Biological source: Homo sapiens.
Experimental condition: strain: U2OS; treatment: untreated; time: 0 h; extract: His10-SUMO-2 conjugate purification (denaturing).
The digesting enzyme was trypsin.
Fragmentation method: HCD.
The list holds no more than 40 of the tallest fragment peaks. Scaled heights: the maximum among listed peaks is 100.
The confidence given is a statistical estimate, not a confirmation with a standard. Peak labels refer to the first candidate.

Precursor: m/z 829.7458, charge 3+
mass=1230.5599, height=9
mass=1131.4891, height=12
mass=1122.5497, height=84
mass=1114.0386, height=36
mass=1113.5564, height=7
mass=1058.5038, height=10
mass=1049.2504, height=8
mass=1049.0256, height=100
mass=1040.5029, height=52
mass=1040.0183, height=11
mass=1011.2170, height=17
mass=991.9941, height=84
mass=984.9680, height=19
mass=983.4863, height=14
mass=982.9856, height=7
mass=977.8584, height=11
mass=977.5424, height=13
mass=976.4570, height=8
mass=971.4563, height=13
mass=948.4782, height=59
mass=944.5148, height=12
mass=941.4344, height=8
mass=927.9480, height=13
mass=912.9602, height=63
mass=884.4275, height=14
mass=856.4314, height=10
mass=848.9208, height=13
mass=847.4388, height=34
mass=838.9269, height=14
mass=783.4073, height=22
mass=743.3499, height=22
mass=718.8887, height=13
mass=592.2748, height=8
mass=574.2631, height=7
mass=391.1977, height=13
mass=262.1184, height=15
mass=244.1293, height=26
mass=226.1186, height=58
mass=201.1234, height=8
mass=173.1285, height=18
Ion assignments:
mz,ion
718.8887,y11^2
783.4073,y12^2 +E
847.4388,y13^2 +Q
912.9602,y14^2 +M
948.4782,y15^2 +A
991.9941,y16^2 +S
1122.5497,y18^2 +FN
244.1293,b2 +[+43.0058]-SI
391.1977,b3 +F
592.2748,b5 +NS
838.9269,y13-17^2
982.9856,y16-18^2
983.4863,y16-17^2
1040.0183,y17-18^2
1040.5029,y17-17^2
1114.0386,y18-17^2
226.1186,b2-18
574.2631,b5-18
262.1184,int. FN
Top candidate: [+43.0058]-SIFNSAMQEMEVYVENIRRK
Confidence in the match: 90%
PTMs: carbamylation on the N-terminus
Precursor mass error: +4.4 ppm
Explained intensity: 64%
Bonds covered: 8 of 19
Source protein: MYND-type zinc finger-containing chromatin reader ZMYND8 (ZMYND8, Q9ULU4)
Protein's organism: Homo sapiens
Measured neutral mass: 2486.216 Da